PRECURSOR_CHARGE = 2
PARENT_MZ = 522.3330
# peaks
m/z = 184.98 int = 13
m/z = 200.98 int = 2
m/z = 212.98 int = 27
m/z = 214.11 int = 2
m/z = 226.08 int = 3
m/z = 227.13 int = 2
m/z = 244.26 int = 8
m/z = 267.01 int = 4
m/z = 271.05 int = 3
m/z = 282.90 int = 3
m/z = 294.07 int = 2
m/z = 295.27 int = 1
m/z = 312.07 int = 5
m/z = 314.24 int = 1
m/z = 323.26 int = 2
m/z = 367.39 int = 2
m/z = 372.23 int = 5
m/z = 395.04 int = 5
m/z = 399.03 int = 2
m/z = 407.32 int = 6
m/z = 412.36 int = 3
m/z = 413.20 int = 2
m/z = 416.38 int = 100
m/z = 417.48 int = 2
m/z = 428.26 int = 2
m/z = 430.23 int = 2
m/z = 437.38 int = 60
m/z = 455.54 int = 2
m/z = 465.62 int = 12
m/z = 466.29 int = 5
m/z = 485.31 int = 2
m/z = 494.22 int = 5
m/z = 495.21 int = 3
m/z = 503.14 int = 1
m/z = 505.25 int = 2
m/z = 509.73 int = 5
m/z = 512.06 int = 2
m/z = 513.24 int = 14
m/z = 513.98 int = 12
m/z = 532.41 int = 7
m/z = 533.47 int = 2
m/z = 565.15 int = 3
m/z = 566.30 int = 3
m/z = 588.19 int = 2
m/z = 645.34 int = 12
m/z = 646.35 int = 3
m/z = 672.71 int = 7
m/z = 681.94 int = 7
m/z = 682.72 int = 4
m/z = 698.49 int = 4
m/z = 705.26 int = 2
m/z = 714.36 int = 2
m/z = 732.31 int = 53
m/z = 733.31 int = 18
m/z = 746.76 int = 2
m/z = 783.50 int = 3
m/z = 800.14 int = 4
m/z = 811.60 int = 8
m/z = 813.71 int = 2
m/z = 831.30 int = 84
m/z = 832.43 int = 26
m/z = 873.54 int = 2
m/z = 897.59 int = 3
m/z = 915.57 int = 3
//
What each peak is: 244.26 -> y_2 | 372.23 -> y_3 | 532.41 -> y_4 | 645.34 -> y_5 | 732.31 -> y_6 | 831.30 -> y_7 | 416.38 -> y_7(2+) | 465.62 -> y_8(2+) | 212.98 -> b_2 | 312.07 -> b_3 | 897.59 -> b_8 | 226.08 -> y_2-H2O | 714.36 -> y_6-H2O | 294.07 -> b_3-H2O | 494.22 -> b_5-H2O | 783.50 -> b_7-NH3 | 184.98 -> a_2 | 513.24 -> p-H2O(2+) | 533.47 -> y_4 isotope | 646.35 -> y_5 isotope | 733.31 -> y_6 isotope | 832.43 -> y_7 isotope
Assignment: LVVSLC[Carbamidomethyl]KPK (prob. 99%)
Formula: C47H86N12O12S | Monoisotopic mass: 1042.6209 Da | Cleavages seen: 8 of 8 | Order not fixed by the main ion series: none

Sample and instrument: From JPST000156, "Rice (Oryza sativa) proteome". The sample is from Oryza sativa. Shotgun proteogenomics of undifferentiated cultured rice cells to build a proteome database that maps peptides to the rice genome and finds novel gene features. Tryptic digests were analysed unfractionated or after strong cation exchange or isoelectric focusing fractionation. Conditions of this sample: material: undifferentiated cultured cells; extract: tryptic digest; fraction: SCX fraction 5. The digestion used trypsin. The mass spectrometer was LTQ Orbitrap. MS2 resolution: low (0.5 m/z tolerance).